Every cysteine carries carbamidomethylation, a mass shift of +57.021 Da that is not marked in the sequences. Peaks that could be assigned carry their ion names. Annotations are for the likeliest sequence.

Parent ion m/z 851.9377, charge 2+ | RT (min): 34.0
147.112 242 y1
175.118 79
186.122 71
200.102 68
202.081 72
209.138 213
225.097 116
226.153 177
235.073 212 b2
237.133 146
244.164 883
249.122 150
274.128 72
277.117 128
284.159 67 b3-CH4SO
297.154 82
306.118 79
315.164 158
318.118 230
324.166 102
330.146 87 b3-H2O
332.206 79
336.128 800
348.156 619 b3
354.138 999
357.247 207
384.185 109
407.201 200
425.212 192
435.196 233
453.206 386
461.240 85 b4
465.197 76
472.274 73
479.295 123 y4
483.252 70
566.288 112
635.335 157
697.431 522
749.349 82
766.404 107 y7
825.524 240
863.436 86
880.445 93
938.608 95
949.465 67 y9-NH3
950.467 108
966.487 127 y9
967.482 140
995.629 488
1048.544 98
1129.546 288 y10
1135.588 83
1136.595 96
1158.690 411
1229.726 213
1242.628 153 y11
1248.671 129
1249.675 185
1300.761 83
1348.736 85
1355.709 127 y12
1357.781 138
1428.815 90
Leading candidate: M[Oxidation]SILIYAESAEGKFK
Confidence: almost certain, 99%
Modifications: oxidation on M1
Formula: C77H123N17O24S
Precursor error: -2.3 ppm
Cleavages seen: 8 of 14
Organism: Flavobacterium johnsoniae
Observed mass: 1701.861 Da
Likely also present: ESHVLSNLSVYDLPK [z=2] - 244.164 = y2; 354.138 = b3; 357.247 = y3; 453.206 = b4; 472.274 = y4; 566.288 = b5; 635.335 = y5; 880.445 = b8; 967.482 = b9; 1135.588 = y10; 1248.671 = y11

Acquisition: The sample comes from Flavobacterium johnsoniae UW101. Experimental condition: strain: UW101; material: soluble fraction; extract: SDS-PAGE gel bands, trypsin digest. The sample was digested using trypsin. MS used: Orbitrap Fusion Lumos.